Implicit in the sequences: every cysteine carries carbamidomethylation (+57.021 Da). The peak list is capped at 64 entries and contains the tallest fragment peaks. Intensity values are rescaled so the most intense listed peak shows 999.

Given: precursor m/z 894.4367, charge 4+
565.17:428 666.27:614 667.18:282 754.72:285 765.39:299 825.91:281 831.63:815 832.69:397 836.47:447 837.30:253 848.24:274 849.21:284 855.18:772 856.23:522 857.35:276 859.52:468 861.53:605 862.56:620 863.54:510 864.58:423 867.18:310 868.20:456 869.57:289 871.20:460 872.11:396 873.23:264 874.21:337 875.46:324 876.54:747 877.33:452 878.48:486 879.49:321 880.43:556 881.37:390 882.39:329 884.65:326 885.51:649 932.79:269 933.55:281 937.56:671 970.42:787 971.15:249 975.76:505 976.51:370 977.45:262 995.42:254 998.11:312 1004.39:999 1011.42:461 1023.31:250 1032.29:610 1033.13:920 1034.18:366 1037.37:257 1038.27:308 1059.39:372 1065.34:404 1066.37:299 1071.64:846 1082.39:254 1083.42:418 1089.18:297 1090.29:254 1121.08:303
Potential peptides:
#1 TERPVNSAALSPNYDHVVLGGGQEAMDVTTTSTR selected as M+1, 0.65
#2 TERPVNSAALSPN(+0.98)YDHVVLGGGQEAMDVTTTSTR, 0.10
#3 TERPVN(+0.98)SAALSPNYDHVVLGGGQEAMDVTTTSTR, 0.10
Measured neutral mass: 3573.718 Da (M+1 peak)
Ions assigned (first sequence):
565.17 428 y5
666.27 614 y6
667.18 282 y6+i
754.72 285 ?
765.39 299 y7
825.91 281 ?
831.63 815 ?
832.69 397 ?
836.47 447 ?
837.30 253 ?
848.24 274 ?
849.21 284 ?
855.18 772 ?
856.23 522 ?
857.35 276 ?
859.52 468 ?
861.53 605 ?
862.56 620 ?
863.54 510 ?
864.58 423 ?
867.18 310 ?
868.20 456 ?
869.57 289 ?
871.20 460 ?
872.11 396 ?
873.23 264 ?
874.21 337 ?
875.46 324 ?
876.54 747 ?
877.33 452 ?
878.48 486 ?
879.49 321 ?
880.43 556 y8
881.37 390 y8+i
882.39 329 ?
884.65 326 ?
885.51 649 ?
932.79 269 ?
933.55 281 ?
937.56 671 ?
970.42 787 ?
971.15 249 ?
975.76 505 ?
976.51 370 ?
977.45 262 ?
995.42 254 ?
998.11 312 ?
1004.39 999 ?
1011.42 461 y9
1023.31 250 ?
1032.29 610 ?
1033.13 920 ?
1034.18 366 ?
1037.37 257 y20(2+)
1038.27 308 ?
1059.39 372 ?
1065.34 404 ?
1066.37 299 ?
1071.64 846 ?
1082.39 254 y10
1083.42 418 ?
1089.18 297 ?
1090.29 254 ?
1121.08 303 ?

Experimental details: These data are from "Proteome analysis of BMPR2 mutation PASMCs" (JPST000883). The biological source of the sample is Mus musculus. Sample details: material: pulmonary artery smooth muscle cells; genotype: BMPR2 mutant, PERK conditional knockout; treatment: hypoxia. Protease used: trypsin. For these measurements the instrument was Orbitrap Fusion ETD. Fragments were measured at unit resolution, so match them within 0.5 m/z.